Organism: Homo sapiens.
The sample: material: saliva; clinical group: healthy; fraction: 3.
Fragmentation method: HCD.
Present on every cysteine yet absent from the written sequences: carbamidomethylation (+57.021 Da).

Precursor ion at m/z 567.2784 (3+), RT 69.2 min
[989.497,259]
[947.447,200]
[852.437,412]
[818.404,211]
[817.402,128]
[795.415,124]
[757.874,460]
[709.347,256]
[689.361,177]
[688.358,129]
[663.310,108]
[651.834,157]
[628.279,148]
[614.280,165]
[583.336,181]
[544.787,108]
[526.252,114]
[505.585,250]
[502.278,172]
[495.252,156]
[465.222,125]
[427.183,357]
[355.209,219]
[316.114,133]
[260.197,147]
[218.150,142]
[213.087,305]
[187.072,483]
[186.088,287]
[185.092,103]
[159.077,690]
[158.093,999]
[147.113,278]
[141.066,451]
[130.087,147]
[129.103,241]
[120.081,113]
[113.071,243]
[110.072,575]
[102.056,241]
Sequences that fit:
1. NAPDVDVHGPDWHLK	confident, 99%
Modified residues: none | Elemental formula: C76H110N22O23 | Theoretical neutral mass: 1698.8114 Da | Explained intensity: 59% | Bond coverage: 10 of 14 | Protein match: Neuroblast differentiation-associated protein AHNAK (AHNAK, Q09666) | Position in protein: 3587-3601 | Residues whose order the peaks leave open: N1-A2, V5-D6, P10-D11, W12-H13
Peak labels: 158.093 a2, 110.072 immonium H, 757.874 y13++, 852.437 y7, 427.183 internal PDVD, 213.087 internal PD, 186.088 b2, 147.113 y1, 989.497 y8, 709.347 y12++, 505.585 y13+++, 129.103 y1-H2O, 583.336 y4, 651.834 y11++, 495.252 y8++, 130.087 y1-NH3, 260.197 y2, 795.415 y6, 526.252 internal PDVDV, 663.310 internal PDVDVH, 544.787 y9++, 185.092 internal PD-CO